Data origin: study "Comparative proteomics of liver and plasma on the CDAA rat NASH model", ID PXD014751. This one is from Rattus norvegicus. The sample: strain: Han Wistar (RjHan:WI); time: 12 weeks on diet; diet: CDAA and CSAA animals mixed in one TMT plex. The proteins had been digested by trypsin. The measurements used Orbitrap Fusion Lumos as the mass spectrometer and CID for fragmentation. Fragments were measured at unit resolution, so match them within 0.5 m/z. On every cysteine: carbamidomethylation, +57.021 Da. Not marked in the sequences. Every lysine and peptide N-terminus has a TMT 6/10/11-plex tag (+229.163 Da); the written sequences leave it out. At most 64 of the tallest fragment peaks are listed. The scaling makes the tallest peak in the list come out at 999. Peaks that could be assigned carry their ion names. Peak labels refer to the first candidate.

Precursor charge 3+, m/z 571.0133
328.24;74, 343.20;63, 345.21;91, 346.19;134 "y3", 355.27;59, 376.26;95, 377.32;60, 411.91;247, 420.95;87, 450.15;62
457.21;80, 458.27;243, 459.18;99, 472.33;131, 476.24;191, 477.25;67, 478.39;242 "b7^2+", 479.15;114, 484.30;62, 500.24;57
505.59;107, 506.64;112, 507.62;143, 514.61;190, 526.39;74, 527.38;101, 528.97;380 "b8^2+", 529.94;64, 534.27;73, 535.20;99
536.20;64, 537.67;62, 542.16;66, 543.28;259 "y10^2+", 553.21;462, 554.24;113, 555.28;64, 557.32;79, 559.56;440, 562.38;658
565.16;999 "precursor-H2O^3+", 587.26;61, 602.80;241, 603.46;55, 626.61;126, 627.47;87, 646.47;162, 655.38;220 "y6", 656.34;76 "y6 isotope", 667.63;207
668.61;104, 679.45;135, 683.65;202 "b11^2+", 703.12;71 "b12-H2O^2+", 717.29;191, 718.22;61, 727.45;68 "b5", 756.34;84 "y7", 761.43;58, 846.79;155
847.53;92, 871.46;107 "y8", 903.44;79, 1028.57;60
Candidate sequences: {"ALVITIDTPVLGNR": "high"}
Modified residues: only the fixed ones | Monoisotopic mass: 1710.0243 Da | Mass error: -3.6 ppm | Cleavages seen: 6 of 13 | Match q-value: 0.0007 | Protein's organism: Rattus norvegicus